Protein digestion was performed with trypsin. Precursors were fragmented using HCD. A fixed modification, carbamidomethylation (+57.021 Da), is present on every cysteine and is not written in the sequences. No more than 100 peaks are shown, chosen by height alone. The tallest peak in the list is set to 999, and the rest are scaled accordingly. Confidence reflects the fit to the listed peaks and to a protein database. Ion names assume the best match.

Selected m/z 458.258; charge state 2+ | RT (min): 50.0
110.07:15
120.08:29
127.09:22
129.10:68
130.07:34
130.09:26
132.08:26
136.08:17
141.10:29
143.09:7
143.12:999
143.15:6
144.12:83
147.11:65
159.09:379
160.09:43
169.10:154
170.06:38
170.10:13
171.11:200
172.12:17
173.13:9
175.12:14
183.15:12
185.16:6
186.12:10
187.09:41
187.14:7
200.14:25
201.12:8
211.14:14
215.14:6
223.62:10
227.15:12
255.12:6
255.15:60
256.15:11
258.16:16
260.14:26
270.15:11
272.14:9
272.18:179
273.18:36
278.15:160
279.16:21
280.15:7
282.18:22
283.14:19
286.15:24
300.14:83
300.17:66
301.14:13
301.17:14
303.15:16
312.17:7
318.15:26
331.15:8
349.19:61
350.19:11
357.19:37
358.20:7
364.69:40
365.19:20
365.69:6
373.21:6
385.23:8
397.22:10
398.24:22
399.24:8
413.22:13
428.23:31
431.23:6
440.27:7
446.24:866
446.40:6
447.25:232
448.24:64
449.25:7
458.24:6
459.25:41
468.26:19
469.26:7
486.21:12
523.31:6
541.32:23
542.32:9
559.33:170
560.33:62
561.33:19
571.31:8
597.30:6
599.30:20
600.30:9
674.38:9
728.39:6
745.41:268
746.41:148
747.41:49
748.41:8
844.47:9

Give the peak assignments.
147.11 is y1; 278.15 is y2; 349.19 is y3; 446.24 is y4; 223.62 is y4^2+; 559.33 is y5; 745.41 is y6; 373.21 is y6^2+; 844.47 is y7; 171.11 is b2; 357.19 is b3; 129.10 is y1-18; 130.09 is y1-17; 260.14 is y2-18; 428.23 is y4-18; 364.69 is y6-17^2+; 143.12 is a2; 141.10 is int(PA-28); 169.10 is int(PA); 183.15 is int(LP-28); 211.14 is int(LP); 258.16 is int(VW-28); 272.18 is int(WL-28); 282.18 is int(LPA); 286.15 is int(VW); 300.14 is int(PAM); 300.17 is int(WL); 397.22 is int(WLP); 468.26 is int(WLPA); 159.09 is imm(W); 144.12 is a2 isotope; 160.09 is imm(W) isotope; 170.10 is int(PA) isotope; 172.12 is b2 isotope; 273.18 is int(WL-28) isotope; 279.16 is y2 isotope; 301.14 is int(PAM) isotope; 301.17 is int(WL) isotope; 350.19 is y3 isotope; 358.20 is b3 isotope; 365.19 is y6-17^2+ isotope; 365.69 is y6-17^2+ 2nd isotope; 447.25 is y4 isotope; 469.26 is int(WLPA) isotope; 560.33 is y5 isotope; 561.33 is y5 2nd isotope; 746.41 is y6 isotope; 747.41 is y6 2nd isotope; 748.41 is y6 3rd isotope

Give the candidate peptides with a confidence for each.
AVWLPAMK
Est. probability: 99%

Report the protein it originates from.
AP-1 complex subunit beta-1 (AP1B1, Q10567, Homo sapiens), residues 721 to 728; the same sequence is also encoded elsewhere (other genes: 1).

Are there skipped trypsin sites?
The peptide contains none.

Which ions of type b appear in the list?
b2 and b3.